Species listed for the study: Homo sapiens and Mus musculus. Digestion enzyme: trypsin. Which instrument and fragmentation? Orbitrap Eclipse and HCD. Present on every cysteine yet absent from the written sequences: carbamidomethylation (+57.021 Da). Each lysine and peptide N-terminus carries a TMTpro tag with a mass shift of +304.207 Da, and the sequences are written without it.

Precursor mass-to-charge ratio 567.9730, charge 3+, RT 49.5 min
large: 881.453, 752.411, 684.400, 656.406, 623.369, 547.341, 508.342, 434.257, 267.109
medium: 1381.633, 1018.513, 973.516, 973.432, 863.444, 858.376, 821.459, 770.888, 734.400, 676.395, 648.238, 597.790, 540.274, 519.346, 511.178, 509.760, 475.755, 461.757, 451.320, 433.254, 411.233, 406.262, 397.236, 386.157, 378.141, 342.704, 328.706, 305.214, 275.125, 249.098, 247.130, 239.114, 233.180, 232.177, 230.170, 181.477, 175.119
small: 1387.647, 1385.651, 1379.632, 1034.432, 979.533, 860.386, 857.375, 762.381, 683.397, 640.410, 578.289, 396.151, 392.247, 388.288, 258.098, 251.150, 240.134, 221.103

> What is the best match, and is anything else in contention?
EIHHEEDGK - 0.99

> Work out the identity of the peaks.
* 684.400 = b3
* 434.257 = b1
* 547.341 = b2
* 508.342 = y2
* 656.406 = a3
* 752.411 = y4
* 881.453 = y5
* 267.109 = int HE
* 623.369 = y3
* 509.760 = y6²⁺
* 519.346 = a2
* 305.214 = cleaved tag
* 239.114 = int HE-CO
* 411.233 = b4²⁺
* 475.755 = b5²⁺
* 406.262 = a1
* 511.178 = int HEED
* 1018.513 = y6
* 275.125 = int HH
* 249.098 = int HE-H2O
* 451.320 = y1
* 378.141 = int HEE-H2O
* 540.274 = b6²⁺
* 734.400 = y4-H2O
* 863.444 = y5-H2O
* 342.704 = b3²⁺
* 597.790 = b7²⁺
* 821.459 = b4
* 247.130 = int HH-CO
* 396.151 = int HEE
* 578.289 = y7²⁺
* 251.150 = int IH

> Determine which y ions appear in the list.
y1, y2, y3, y4, y5, y6 and y7.

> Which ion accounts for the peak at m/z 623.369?
m/z 623.369 is assigned as y3, that is, the last 3 residues (DGK), charge 1+.

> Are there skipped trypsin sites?
No, none.